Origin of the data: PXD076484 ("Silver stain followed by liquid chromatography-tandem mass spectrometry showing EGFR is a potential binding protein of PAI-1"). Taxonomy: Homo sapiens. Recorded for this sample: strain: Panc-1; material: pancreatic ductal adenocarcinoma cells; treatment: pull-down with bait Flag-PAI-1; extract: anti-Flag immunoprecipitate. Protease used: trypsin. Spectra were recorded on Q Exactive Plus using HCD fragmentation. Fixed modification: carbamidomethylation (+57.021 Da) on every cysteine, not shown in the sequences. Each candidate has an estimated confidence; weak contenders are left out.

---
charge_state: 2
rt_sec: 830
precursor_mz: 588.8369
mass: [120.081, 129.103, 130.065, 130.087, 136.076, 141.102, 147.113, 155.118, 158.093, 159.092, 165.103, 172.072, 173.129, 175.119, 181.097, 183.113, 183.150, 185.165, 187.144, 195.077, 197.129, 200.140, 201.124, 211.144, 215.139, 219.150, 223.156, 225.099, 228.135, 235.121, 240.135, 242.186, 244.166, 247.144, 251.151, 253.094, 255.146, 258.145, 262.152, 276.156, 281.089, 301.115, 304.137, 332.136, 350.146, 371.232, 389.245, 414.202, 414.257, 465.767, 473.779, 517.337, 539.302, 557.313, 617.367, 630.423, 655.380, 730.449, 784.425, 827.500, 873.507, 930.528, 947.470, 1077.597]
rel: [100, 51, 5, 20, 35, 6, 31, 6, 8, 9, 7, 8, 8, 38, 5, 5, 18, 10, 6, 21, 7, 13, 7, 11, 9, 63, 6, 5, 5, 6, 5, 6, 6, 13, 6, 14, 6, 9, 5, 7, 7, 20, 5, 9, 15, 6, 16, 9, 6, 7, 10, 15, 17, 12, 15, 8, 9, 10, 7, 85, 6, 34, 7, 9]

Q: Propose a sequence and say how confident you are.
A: VFGNEIKLEK (confidence 0.99)

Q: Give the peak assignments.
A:
| m/z | ion |
|---|---|
| 147.113 | y1 |
| 276.156 | y2 |
| 517.337 | y4 |
| 630.423 | y5 |
| 873.507 | y7 |
| 930.528 | y8 |
| 465.767 | y8^2 |
| 1077.597 | y9 |
| 539.302 | y9^2 |
| 247.144 | b2 |
| 129.103 | y1-H2O |
| 130.087 | y1-NH3 |
| 258.145 | y2-H2O |
| 371.232 | y3-H2O |
| 219.150 | a2 |
| 301.115 | int. GNE |
| 414.202 | int. GNEI |
| 120.081 | F immonium |

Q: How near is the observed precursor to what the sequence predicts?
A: The theoretical m/z is 588.8348, which gives an error of +3.6 ppm.

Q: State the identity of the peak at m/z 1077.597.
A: That peak, m/z 1077.597, is y9: the last 9 residues (FGNEIKLEK), charge 1+.

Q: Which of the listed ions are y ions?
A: y1, y2, y4, y5, y7, y8 and y9.